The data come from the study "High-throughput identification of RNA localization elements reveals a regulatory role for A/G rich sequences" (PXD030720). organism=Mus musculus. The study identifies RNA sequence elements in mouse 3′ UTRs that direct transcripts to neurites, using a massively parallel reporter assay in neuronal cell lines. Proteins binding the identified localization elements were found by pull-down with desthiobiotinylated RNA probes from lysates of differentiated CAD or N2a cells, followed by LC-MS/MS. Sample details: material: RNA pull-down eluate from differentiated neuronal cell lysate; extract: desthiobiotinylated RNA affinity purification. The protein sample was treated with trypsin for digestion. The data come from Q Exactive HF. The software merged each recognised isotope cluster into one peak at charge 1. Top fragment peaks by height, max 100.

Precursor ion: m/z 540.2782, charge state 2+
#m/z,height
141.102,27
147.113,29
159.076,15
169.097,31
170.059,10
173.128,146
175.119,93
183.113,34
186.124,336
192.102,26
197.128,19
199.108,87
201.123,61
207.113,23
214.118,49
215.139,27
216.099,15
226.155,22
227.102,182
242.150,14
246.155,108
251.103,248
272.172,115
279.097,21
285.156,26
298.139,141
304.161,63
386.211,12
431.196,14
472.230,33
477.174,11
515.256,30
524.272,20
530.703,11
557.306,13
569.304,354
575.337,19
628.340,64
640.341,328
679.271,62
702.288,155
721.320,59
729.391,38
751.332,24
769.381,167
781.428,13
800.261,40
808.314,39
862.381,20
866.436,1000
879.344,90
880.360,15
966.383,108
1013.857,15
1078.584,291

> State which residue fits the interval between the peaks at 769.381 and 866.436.
The gap comes to 97.055. The residue that fits is proline (P), residue mass 97.053.

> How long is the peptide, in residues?
Residues: 10.

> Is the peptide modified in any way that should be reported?
Modifications to report: none.

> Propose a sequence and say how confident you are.
1) NVPEAPPEAR: 99%

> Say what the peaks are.
  175.119 y1
  246.155 y2
  569.304 y5
  285.156 y5^2+
  640.341 y6
  769.381 y7
  866.436 y8
  214.118 b2
  186.124 a2
  141.102 internal AP-28
  169.097 internal AP
  197.128 internal VP
  199.108 internal PE-28
  227.102 internal PE
  298.139 internal PEA

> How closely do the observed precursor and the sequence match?
Error in ppm: +1.0 (calculated m/z 540.2776).

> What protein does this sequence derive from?
GNAS complex locus (Gnas, A0A571BE38), residues 113 to 122.

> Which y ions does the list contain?
y1, y2, y5, y6, y7 and y8.